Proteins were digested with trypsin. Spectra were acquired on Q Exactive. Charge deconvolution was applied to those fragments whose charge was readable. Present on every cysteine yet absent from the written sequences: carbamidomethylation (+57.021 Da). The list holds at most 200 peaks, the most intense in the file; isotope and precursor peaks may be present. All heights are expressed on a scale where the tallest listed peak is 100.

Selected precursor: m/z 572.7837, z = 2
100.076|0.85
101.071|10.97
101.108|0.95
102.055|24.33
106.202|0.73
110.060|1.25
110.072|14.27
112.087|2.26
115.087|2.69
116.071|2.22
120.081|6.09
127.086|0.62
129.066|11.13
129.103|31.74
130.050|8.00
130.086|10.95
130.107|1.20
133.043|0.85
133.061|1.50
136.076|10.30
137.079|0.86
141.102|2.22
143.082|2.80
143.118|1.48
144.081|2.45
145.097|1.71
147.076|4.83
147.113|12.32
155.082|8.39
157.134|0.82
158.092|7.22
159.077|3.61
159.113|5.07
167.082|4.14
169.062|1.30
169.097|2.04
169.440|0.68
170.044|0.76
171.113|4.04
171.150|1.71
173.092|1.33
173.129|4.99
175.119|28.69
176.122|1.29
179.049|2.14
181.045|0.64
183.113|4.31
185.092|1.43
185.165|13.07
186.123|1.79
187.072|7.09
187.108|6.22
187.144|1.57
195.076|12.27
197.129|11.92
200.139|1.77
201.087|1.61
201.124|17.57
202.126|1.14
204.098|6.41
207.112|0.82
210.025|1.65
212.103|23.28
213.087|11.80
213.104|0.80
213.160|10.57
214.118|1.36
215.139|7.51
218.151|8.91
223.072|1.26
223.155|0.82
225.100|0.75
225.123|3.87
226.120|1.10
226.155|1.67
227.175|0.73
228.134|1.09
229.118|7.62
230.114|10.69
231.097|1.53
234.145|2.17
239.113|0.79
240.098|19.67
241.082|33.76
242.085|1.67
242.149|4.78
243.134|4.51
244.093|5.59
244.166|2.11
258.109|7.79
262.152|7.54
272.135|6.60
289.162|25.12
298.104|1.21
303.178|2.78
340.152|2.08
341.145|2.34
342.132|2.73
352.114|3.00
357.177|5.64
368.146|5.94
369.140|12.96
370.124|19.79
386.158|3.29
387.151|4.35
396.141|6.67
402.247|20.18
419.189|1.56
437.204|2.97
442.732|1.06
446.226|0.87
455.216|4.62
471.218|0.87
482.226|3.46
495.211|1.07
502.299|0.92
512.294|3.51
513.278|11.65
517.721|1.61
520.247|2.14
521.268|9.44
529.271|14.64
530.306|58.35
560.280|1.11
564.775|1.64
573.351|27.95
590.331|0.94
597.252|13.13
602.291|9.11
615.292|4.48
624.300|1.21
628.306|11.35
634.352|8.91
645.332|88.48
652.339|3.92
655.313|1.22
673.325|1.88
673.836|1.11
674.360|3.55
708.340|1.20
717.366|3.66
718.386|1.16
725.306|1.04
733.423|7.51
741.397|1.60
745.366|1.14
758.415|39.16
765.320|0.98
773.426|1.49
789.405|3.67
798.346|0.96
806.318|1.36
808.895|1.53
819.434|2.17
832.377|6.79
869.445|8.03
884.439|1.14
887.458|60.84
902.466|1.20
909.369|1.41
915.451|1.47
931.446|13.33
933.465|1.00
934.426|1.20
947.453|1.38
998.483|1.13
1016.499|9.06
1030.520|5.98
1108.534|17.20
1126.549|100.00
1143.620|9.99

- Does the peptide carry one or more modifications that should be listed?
  The answer is no.

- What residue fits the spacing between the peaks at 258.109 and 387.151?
  The distance between the peaks is 129.042, which fits the residue mass of glutamate (E), 129.043.

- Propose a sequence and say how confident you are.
  1) QEEIDQLNR [confident]

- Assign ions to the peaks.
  {"101.071": "a1", "102.055": "immonium E", "112.087": "immonium R-NH3", "158.092": "y1-NH3", "175.119": "y1", "176.122": "y1 13C", "200.139": "internal LN-CO", "201.124": "internal ID-CO", "202.126": "internal ID-CO 13C", "215.139": "internal EI-CO", "225.123": "internal EI-H2O", "228.134": "internal LN", "229.118": "internal ID", "230.114": "a2", "240.098": "b2-H2O", "241.082": "b2-NH3", "242.085": "b2-NH3 13C", "242.149": "internal QL", "243.134": "internal EI", "244.093": "internal DQ", "258.109": "b2", "272.135": "y2-NH3", "289.162": "y2", "357.177": "internal IDQ", "369.140": "b3-H2O", "370.124": "b3-NH3", "387.151": "b3", "402.247": "y3", "471.218": "internal DQLN", "482.226": "b4-H2O", "512.294": "y4-H2O", "513.278": "y4-NH3", "530.306": "y4", "597.252": "b5-H2O", "628.306": "y5-NH3", "645.332": "y5", "725.306": "b6-H2O", "758.415": "y6", "869.445": "y7-H2O", "887.458": "y7", "998.483": "y8-H2O", "1016.499": "y8"}